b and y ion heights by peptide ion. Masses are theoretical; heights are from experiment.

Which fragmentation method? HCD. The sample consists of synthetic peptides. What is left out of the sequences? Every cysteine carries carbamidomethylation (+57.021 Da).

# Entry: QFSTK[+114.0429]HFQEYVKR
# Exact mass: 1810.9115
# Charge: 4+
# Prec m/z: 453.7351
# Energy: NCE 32
| m/z (Th) | I | assignment |
| :-: | :-: | :-: |
| 175.1190 | 55 | y1 |
| 201.6448 | 7 | y3^2+ |
| 276.1343 | 15 | b2 |
| 283.1765 | 33 | y4^2+ |
| 303.2139 | 75 | y2 |
| 347.6978 | 2 | y5^2+ |
| 369.5296 | 19 | y8^3+ |
| 402.2823 | 81 | y3 |
| 411.7271 | 11 | y6^2+ |
| 422.2090 | 3 | b6^2+ |
| 483.9247 | 10 | y10^3+ |
| 485.2613 | 57 | y7^2+ |
| 495.7432 | 5 | b7^2+ |
| 512.9354 | 23 | y11^3+ |
| 553.7907 | 100 | y8^2+ |
| 561.9583 | 6 | y12^3+ |
| 565.3456 | 69 | y4 |
| 674.8597 | 14 | y9^2+ |
| 694.3882 | 64 | y5 |
| 725.3835 | 7 | y10^2+ |
| 768.8995 | 8 | y11^2+ |
| 822.4468 | 33 | y6 |
| 969.5153 | 29 | y7 |
| 1106.5741 | 9 | y8 |

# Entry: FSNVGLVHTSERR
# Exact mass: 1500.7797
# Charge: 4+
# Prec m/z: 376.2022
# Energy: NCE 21
| m/z (Th) | I | assignment |
| :-: | :-: | :-: |
| 175.1190 | 1 | y1 |
| 235.1077 | 7 | b2 |
| 262.4720 | 3 | y6^3+ |
| 295.4948 | 2 | y7^3+ |
| 324.6748 | 3 | y5^2+ |
| 331.2201 | 1 | y2 |
| 349.1506 | 1 | b3 |
| 352.1966 | 7 | y9^3+ |
| 385.2194 | 8 | y10^3+ |
| 393.2043 | 15 | y6^2+ |
| 423.2337 | 6 | y11^3+ |
| 442.7385 | 19 | y7^2+ |
| 452.2444 | 14 | y12^3+ |
| 499.2805 | 11 | y8^2+ |
| 505.2405 | 1 | b5 |
| 527.7913 | 100 | y9^2+ |
| 577.3254 | 26 | y10^2+ |
| 634.3469 | 2 | y11^2+ |

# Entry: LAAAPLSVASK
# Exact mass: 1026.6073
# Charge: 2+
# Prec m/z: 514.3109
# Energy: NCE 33
| m/z (Th) | I | assignment |
| :-: | :-: | :-: |
| 147.1128 | 1 | y1 |
| 185.1284 | 70 | b2 |
| 234.1448 | 3 | y2 |
| 256.1656 | 65 | b3 |
| 305.1819 | 9 | y3 |
| 327.2027 | 7 | b4 |
| 351.2133 | 41 | y7^2+ |
| 386.7318 | 4 | y8^2+ |
| 404.2504 | 6 | y4 |
| 491.2824 | 16 | y5 |
| 604.3665 | 6 | y6 |
| 701.4192 | 100 | y7 |
| 772.4564 | 22 | y8 |
| 843.4935 | 52 | y9 |
| 914.5306 | 18 | y10 |

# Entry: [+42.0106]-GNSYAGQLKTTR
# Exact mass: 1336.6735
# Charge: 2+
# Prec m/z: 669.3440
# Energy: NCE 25
| m/z (Th) | I | assignment |
| :-: | :-: | :-: |
| 175.1190 | 18 | y1 |
| 214.0822 | 31 | b2 |
| 276.1666 | 16 | y2 |
| 301.1143 | 100 | b3 |
| 373.7296 | 2 | y6^2+ |
| 377.2143 | 60 | y3 |
| 402.2403 | 17 | y7^2+ |
| 437.7589 | 41 | y8^2+ |
| 464.1776 | 46 | b4 |
| 505.3093 | 36 | y4 |
| 519.2905 | 40 | y9^2+ |
| 535.2147 | 31 | b5 |
| 562.8066 | 44 | y10^2+ |
| 592.2361 | 7 | b6 |
| 618.3933 | 31 | y5 |
| 619.8280 | 21 | y11^2+ |
| 720.2947 | 4 | b7 |
| 746.4519 | 13 | y6 |
| 803.4734 | 79 | y7 |
| 833.3788 | 6 | b8 |
| 874.5105 | 86 | y8 |
| 1037.5739 | 27 | y9 |
| 1062.5215 | 2 | b10 |
| 1124.6058 | 7 | y10 |
| 1163.5691 | 2 | b11 |

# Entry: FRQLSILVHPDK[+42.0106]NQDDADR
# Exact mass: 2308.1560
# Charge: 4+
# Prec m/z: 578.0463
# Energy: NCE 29
| m/z (Th) | I | assignment |
| :-: | :-: | :-: |
| 175.1190 | 30 | y1 |
| 273.1634 | 3 | b4^2+ |
| 290.1459 | 16 | y2 |
| 304.1768 | 5 | b2 |
| 316.6794 | 19 | b5^2+ |
| 361.1830 | 49 | y3 |
| 373.2214 | 4 | b6^2+ |
| 429.7634 | 9 | b7^2+ |
| 432.2354 | 14 | b3 |
| 476.2100 | 94 | y4 |
| 530.9632 | 6 | b13^3+ |
| 545.3195 | 16 | b4 |
| 547.8271 | 19 | b9^2+ |
| 573.6494 | 13 | b14^3+ |
| 591.2369 | 100 | y5 |
| 608.2654 | 11 | y10^2+ |
| 632.3515 | 60 | b5 |
| 653.8669 | 32 | b11^2+ |
| 719.2955 | 15 | y6 |
| 738.9197 | 58 | b12^2+ |
| 745.4355 | 52 | b6 |
| 782.8712 | 12 | y13^2+ |
| 795.9412 | 57 | b13^2+ |
| 858.5196 | 14 | b7 |
| 917.4839 | 4 | b15^2+ |
| 957.5880 | 23 | b8 |
| 1094.6470 | 23 | b9 |

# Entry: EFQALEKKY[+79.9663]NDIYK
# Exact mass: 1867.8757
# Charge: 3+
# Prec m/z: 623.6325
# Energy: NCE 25
| m/z (Th) | I | assignment |
| :-: | :-: | :-: |
| 147.1128 | 12 | y1 |
| 277.1183 | 7 | b2 |
| 310.1761 | 9 | y2 |
| 405.1768 | 4 | b3 |
| 423.2602 | 9 | y3 |
| 476.2140 | 2 | b4 |
| 512.2310 | 6 | y7^2+ |
| 576.2784 | 19 | y8^2+ |
| 640.7997 | 23 | y9^2+ |
| 697.3418 | 47 | y10^2+ |
| 723.8187 | 8 | b11^2+ |
| 732.8604 | 100 | y11^2+ |
| 780.3607 | 2 | b12^2+ |
| 796.8896 | 30 | y12^2+ |
| 861.8924 | 5 | b13^2+ |
| 870.4238 | 10 | y13^2+ |
| 895.3597 | 6 | y6 |
| 1023.4547 | 2 | y7 |

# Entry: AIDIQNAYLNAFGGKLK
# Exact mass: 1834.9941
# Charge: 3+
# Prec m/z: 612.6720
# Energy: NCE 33
| m/z (Th) | I | assignment |
| :-: | :-: | :-: |
| 147.1128 | 12 | y1 |
| 185.1284 | 78 | b2 |
| 260.1969 | 20 | y2 |
| 300.1554 | 93 | b3 |
| 325.2052 | 2 | y6^2+ |
| 388.2918 | 6 | y3 |
| 413.2395 | 8 | b4 |
| 417.7452 | 3 | y8^2+ |
| 445.3133 | 14 | y4 |
| 474.2873 | 3 | y9^2+ |
| 502.3347 | 68 | y5 |
| 555.8190 | 9 | y10^2+ |
| 591.3375 | 7 | y11^2+ |
| 648.3589 | 14 | y12^2+ |
| 649.4032 | 61 | y6 |
| 655.3409 | 8 | b6 |
| 712.3882 | 24 | y13^2+ |
| 720.4403 | 52 | y7 |
| 726.3781 | 14 | b7 |
| 768.9303 | 15 | y14^2+ |
| 826.4437 | 39 | y15^2+ |
| 834.4832 | 100 | y8 |
| 845.4516 | 4 | b16^2+ |
| 889.4414 | 7 | b8 |
| 947.5673 | 89 | y9 |
| 1110.6306 | 84 | y10 |
| 1181.6677 | 39 | y11 |
| 1295.7107 | 49 | y12 |

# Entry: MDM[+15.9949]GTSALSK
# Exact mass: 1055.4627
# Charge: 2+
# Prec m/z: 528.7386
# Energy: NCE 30
| m/z (Th) | I | assignment |
| :-: | :-: | :-: |
| 147.1128 | 16 | y1 |
| 234.1448 | 41 | y2 |
| 247.0747 | 41 | b2 |
| 347.2289 | 14 | y3 |
| 394.1101 | 15 | b3 |
| 405.7049 | 25 | y8^2+ |
| 418.2660 | 10 | y4 |
| 451.1316 | 2 | b4 |
| 463.2184 | 27 | y9^2+ |
| 505.2980 | 21 | y5 |
| 552.1793 | 2 | b5 |
| 606.3457 | 17 | y6 |
| 663.3672 | 100 | y7 |
| 710.2484 | 3 | b7 |
| 810.4026 | 55 | y8 |
| 823.3325 | 1 | b8 |
| 925.4295 | 71 | y9 |